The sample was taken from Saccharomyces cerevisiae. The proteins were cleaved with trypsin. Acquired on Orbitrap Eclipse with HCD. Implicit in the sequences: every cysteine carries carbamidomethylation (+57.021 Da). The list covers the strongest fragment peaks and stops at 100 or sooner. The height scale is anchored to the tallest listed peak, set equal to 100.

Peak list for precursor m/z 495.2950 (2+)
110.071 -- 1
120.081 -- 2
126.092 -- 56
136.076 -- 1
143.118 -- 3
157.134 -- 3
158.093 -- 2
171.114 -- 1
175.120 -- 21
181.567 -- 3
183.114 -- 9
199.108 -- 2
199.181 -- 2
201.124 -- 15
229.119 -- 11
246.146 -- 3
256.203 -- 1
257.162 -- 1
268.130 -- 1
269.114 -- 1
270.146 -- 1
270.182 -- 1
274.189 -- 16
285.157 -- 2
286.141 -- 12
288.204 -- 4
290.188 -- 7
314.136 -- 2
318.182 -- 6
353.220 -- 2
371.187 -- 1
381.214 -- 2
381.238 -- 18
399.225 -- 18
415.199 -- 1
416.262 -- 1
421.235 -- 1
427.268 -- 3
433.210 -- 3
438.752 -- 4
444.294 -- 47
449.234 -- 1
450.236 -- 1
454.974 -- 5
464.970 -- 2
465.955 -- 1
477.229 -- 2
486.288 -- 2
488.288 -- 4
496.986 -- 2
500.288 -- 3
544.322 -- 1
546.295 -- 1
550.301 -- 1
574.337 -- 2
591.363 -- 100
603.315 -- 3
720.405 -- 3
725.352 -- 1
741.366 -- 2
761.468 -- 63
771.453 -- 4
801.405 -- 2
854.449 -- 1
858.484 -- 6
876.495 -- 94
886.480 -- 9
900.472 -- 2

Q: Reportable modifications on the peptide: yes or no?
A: Yes, the peptide bears acetylation on K3 and acetylation on K5.

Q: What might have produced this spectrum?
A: LDK[+42.0106]FK[+42.0106]VR
ID confidence: probable, 90%

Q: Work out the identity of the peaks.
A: 175.120 y1, 274.189 y2, 444.294 y3, 591.363 y4, 761.468 y5, 381.238 y5 2+, 876.495 y6, 438.752 y6 2+, 229.119 b2, 399.225 b3, 546.295 b4, 158.093 y1-NH3, 257.162 y2-NH3, 427.268 y3-NH3, 574.337 y4-NH3, 858.484 y6-H2O, 381.214 b3-H2O, 201.124 a2, 486.288 precursor-H2O 2+, 270.182 K[+42.0106]V internal, 286.141 DK[+42.0106] internal, 290.188 K[+42.0106]F-CO internal, 318.182 K[+42.0106]F internal, 433.210 DK[+42.0106]F internal, 488.288 K[+42.0106]FK[+42.0106] internal, 603.315 DK[+42.0106]FK[+42.0106] internal, 120.081 Imm-F, 126.092 Imm-K(ac)-NH3, 143.118 Imm-K(ac)